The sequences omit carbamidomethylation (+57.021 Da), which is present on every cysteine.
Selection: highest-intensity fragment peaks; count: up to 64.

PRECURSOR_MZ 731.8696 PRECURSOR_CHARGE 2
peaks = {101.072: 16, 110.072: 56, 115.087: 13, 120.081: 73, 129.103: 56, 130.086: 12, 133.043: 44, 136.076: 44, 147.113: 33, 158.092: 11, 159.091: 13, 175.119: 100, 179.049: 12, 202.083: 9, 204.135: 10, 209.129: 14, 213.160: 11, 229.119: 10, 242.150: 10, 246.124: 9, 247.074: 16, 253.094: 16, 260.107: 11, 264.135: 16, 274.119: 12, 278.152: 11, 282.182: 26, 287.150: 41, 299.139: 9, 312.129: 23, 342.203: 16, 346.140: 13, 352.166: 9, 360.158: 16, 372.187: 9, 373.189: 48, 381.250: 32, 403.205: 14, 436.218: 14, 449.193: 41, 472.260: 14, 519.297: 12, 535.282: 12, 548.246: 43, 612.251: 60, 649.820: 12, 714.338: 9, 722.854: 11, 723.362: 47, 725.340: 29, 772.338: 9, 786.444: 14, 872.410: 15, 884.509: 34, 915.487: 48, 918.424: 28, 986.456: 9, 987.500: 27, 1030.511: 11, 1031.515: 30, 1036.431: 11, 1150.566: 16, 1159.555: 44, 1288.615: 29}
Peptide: FREDEQLLQER (very strong, 99%)
Mods: none; Elemental formula: C62H99N19O22; Matched intensity: 37%; Cleavages seen: 7 of 10; From protein: Trichohyalin (TCHH, Q07283); Position in protein: 1621-1631; Order not shown by the fragments: F1-E3, Q6-L7
Fragment annotation: 175.119 (y1); 786.444 (y6); 915.487 (y7); 1030.511 (y8); 548.246 (b4); 918.424 (b7); 1031.515 (b8); 1159.555 (b9); 1288.615 (b10); 158.092 (y1-17); 649.820 (y10-17^2+); 287.150 (b2-17); 722.854 (prec-18^2+); 723.362 (prec-17^2+); 101.072 (immonium Q); 120.081 (immonium F)

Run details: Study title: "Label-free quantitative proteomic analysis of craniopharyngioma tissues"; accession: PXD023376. The sample under study is from Homo sapiens. Experimental condition: material: tumor tissue; clinical group: adamantinomatous craniopharyngioma. Enzymatic digestion was performed using trypsin. Precursors were fragmented using HCD; instrument: Q Exactive Plus.